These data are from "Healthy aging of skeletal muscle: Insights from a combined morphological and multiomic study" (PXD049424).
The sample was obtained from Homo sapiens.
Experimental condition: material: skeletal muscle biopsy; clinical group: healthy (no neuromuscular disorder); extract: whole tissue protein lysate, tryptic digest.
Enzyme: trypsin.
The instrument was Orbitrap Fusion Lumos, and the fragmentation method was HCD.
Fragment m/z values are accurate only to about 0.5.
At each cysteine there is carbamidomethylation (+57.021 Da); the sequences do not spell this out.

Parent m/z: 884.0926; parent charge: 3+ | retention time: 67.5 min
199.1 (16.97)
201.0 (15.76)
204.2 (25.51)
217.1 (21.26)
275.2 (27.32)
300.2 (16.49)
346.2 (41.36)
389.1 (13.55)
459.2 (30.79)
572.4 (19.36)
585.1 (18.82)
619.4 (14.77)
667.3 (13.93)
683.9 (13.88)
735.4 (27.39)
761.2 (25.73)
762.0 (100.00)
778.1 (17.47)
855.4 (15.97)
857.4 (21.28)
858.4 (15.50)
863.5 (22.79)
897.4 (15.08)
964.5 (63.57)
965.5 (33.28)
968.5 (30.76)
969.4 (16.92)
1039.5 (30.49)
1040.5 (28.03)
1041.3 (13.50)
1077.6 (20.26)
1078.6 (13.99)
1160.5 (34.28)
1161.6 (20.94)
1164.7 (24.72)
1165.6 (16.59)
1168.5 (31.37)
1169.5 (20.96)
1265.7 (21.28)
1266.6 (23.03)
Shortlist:
- LDEAHTTEAAESETSLTQYLLAAGK as its M+1 isotope | about even
- LDEAHTTEAAESETSLTQ[Deamidated]YLLAAGK | less likely
The 1 Da shift has two readings: isotope or deamidation.
Observed mass: 2649.256 Da (M+1 peak)
Peak identities, assuming the first:
a2	201.0
y2	204.2
y3	275.2
y4	346.2
y5	459.2
y6	572.4
b11 2+	585.1
b12-H2O 2+	619.4
b6	667.3
b13-H2O 2+	683.9
y7	735.4
b15-H2O 2+	778.1
y8	863.5
b8	897.4
y9	964.5
y9 13C	965.5
b9	968.5
b9 13C	969.4
b10 or b19 2+	1039.5
y10	1077.6
y10 13C	1078.6
y11	1164.7
y11 13C	1165.6
b11	1168.5
b11 13C	1169.5
y12	1265.7